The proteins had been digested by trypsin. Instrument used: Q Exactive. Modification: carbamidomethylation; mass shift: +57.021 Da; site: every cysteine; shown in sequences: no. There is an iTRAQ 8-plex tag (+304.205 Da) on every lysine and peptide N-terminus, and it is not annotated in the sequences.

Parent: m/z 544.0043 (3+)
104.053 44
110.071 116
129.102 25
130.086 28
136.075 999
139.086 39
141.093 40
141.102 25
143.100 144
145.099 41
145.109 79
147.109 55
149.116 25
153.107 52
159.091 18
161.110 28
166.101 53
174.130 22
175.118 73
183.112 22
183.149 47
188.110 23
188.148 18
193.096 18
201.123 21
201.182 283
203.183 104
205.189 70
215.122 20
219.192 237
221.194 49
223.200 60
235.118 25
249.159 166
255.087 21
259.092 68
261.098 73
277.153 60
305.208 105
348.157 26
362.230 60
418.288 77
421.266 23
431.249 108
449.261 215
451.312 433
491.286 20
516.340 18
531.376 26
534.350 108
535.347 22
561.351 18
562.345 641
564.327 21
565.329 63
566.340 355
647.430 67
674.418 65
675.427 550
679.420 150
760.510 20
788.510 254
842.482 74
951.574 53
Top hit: GSLILYLDK
Confidence: 0.50
Close rivals: GSLIIYLDK - 0.50
Leucine and isoleucine cannot be told apart here.
Precursor neutral mass: 1628.991 Da
Assigned peaks for the first candidate: 136.075 Imm-Y | 562.345 b3 | 675.427 b4 | 451.312 y1 | 566.340 y2 | 788.510 b5 | 449.261 b2 | 249.159 internal-LY-CO | 679.420 y3 | 431.249 b2-H2O | 534.350 a3 | 305.208 tag ion | 842.482 y4 | 647.430 a4 | 362.230 b1 | 277.153 internal-LY | 951.574 b6 | 421.266 a2 | 183.112 internal-SL-H2O | 201.123 internal-SL | 760.510 a5